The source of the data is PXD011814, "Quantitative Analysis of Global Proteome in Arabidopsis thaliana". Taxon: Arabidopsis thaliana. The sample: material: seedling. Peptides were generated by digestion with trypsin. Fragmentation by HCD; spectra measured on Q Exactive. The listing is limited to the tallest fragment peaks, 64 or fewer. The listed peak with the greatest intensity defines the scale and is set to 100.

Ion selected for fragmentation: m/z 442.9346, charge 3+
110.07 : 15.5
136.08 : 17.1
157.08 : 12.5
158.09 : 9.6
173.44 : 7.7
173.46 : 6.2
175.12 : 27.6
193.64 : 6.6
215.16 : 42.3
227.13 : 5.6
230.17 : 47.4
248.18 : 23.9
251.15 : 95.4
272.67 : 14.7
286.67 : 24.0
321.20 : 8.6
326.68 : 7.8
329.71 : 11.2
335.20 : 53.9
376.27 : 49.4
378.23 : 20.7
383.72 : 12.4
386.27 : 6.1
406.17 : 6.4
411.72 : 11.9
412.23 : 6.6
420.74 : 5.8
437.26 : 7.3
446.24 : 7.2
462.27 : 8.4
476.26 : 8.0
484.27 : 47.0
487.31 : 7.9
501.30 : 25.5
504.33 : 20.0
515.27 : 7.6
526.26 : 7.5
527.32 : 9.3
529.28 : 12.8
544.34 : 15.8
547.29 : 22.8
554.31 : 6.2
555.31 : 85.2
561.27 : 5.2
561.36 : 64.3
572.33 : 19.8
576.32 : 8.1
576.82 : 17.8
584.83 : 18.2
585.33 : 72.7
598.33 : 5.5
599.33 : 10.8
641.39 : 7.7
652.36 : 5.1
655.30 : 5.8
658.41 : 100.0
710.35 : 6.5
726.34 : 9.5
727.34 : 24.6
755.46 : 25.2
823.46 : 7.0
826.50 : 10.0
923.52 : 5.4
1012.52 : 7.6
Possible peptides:
1) [TMT6plex]-RDAPPGQK[TMT6plex] | very strong, 99%
Modifications: a TMT 6/10/11-plex tag on the N-terminus and a TMT 6/10/11-plex tag on K8 | Precursor error: -0.1 ppm | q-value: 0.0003 | Taxon: Arabidopsis thaliana | Observed mass: 1325.782 Da | Stretches of unproven order: none
Fragment assignments: {"y(1)": 376.27, "y(2)": 504.33, "y(3)": 561.36, "y(4)": 658.41, "y(4)++": 329.71, "y(5)": 755.46, "y(5)++": 378.23, "y(6)": 826.50, "b(1)": 386.27, "b(1)++": 193.64, "b(2)": 501.30, "b(2)++": 251.15, "b(3)": 572.33, "b(3)++": 286.67, "b(4)++": 335.20, "b(5)++": 383.72, "b(6)": 823.46, "b(6)++": 412.23, "b(7)++": 476.26, "y(2)-NH3": 487.31, "y(4)-NH3": 641.39, "y(7)-H2O": 923.52, "b(2)-NH3": 484.27, "b(3)-NH3": 555.31, "b(4)-NH3": 652.36, "b(4)-NH3++": 326.68, "a(3)": 544.34, "prec-NH3+++": 437.26, "cleaved tag": 230.17}